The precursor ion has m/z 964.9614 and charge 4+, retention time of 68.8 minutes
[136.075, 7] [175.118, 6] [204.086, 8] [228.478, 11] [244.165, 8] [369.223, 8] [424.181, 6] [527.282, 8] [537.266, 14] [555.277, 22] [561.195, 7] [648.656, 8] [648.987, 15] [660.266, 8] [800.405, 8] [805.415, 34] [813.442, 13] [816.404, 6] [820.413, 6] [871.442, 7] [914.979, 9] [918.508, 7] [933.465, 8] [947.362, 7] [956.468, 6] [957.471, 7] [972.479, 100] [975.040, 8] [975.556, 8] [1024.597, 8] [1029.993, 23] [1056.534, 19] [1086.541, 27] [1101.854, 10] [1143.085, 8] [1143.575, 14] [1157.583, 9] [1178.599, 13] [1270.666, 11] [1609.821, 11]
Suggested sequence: TGPEGLPYSSPDNGEAILDPSQAPRPFNEPCKYPGR, 0.90
Formula: C169H254N46O56S
Error: +0.1 ppm
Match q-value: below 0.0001
Protein match: Zinc finger protein 746 (ZNF746, Q6NUN9)
Location: 395-430
Neutral mass: 3855.816 Da
Residues the ladder does not order: T1-L6, P7-E15, P20-Q22, A23-E29, P30-G35
Labelled peaks: 972.48 y(17)++, 1086.54 y(19)++, 1029.99 y(18)++, 555.28 b(6), 648.99 y(17)+++ M+1, 537.27 b(6)-H2O, 1178.60 y(21)++, 1143.09 y(20)++, 527.28 a(6), 648.66 y(17)+++, 136.08 immonium Y, 871.44 y(15)-H2O++, 820.41 y(7), 175.12 y(1), 816.40 y(14)++, 424.18 b(5)-H2O

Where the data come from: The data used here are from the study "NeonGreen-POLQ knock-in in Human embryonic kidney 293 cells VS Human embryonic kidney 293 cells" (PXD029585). Species sampled: Homo sapiens. Sample conditions: strain: HEK-293T; material: nuclear extract; extract: mNeonGreen-Trap immunoprecipitation. Proteolysis was carried out with trypsin. Acquisition: HCD on Orbitrap Exploris 480.